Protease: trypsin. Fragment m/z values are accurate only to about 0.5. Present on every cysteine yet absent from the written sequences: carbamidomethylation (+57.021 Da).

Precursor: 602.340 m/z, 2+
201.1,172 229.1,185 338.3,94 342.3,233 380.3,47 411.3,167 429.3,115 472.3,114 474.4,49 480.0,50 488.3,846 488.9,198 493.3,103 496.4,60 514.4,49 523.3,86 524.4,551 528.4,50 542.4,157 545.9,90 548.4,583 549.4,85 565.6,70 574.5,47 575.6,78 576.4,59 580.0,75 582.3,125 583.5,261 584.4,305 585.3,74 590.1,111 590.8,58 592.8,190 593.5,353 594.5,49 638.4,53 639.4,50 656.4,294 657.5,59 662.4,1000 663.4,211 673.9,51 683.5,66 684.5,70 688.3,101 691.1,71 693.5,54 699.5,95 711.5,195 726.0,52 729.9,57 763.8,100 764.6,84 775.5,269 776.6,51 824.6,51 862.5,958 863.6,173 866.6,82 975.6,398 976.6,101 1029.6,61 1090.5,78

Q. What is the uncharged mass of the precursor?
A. The value is 1202.665 Da, the product of (m/z − 1.00728) and 2.

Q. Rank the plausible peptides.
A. DIISLNPIYR (prob. 99%)

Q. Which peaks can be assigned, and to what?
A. 662.4 = y(5); 862.5 = y(7); 488.3 = y(8)++; 548.4 = y(4); 524.4 = b(5)-H2O; 975.6 = y(8); 593.5 = p-H2O++; 656.4 = b(6); 775.5 = y(6); 342.3 = b(3); 663.4 = y(5) 13C; 229.1 = b(2); 863.6 = y(7) 13C; 201.1 = a(2); 411.3 = b(4)-H2O; 542.4 = b(5); 429.3 = b(4); 976.6 = y(8) 13C; 338.3 = y(2); 549.4 = y(4) 13C; 866.6 = b(8); 1029.6 = b(9); 657.5 = b(6) 13C; 638.4 = b(6)-H2O; 776.6 = y(6) 13C; 514.4 = a(5)

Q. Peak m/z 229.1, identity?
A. The m/z 229.1 peak is b(2), meaning the first 2 residues (DI), charge 1+.